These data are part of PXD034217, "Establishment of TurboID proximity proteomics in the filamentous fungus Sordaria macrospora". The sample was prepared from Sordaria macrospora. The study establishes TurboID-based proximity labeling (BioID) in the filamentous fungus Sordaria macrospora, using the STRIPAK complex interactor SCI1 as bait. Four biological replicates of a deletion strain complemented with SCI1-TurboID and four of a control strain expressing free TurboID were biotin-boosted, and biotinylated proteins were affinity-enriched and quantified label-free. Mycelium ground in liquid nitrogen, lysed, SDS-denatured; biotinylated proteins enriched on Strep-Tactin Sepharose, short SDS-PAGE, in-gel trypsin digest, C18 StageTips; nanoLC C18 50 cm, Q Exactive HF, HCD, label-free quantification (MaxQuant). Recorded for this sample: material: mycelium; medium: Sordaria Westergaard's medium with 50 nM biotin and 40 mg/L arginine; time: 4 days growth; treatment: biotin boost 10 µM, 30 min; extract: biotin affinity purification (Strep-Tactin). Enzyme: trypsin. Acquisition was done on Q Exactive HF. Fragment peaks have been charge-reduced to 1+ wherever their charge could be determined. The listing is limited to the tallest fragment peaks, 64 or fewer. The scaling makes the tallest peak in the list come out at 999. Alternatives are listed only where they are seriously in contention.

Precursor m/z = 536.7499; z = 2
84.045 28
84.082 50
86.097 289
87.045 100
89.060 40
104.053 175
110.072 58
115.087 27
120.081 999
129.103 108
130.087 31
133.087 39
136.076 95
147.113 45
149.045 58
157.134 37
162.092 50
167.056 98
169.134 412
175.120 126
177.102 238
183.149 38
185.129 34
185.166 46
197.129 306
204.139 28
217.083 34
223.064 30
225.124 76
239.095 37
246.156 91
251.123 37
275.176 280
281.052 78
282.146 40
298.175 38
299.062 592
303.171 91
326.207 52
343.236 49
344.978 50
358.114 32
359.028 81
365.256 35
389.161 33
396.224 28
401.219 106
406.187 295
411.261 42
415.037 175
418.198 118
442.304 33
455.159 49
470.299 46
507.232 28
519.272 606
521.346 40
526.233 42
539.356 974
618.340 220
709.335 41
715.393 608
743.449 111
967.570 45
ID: [Gln->pyro-Glu]-QDMPVLC[Carbamidomethyl]AR (very strong)
Modified residues: cyclisation to pyroglutamate on the N-terminus and carbamidomethylation on C7; Share of listed intensity explained: 28%; Bond coverage: 6 of 8; Protein match: Importin N-terminal domain-containing protein (SMACR_04697, A0A8S8ZN91); Protein's organism: Sordaria macrospora
Ion assignments:
* 84.05 = a_1
* 86.10 = immonium L/I
* 104.05 = immonium M
* 175.12 = y_1
* 246.16 = y_2
* 389.16 = y_3-NH3
* 406.19 = y_3
* 455.16 = b_4
* 519.27 = y_4
* 618.34 = y_5
* 715.39 = y_6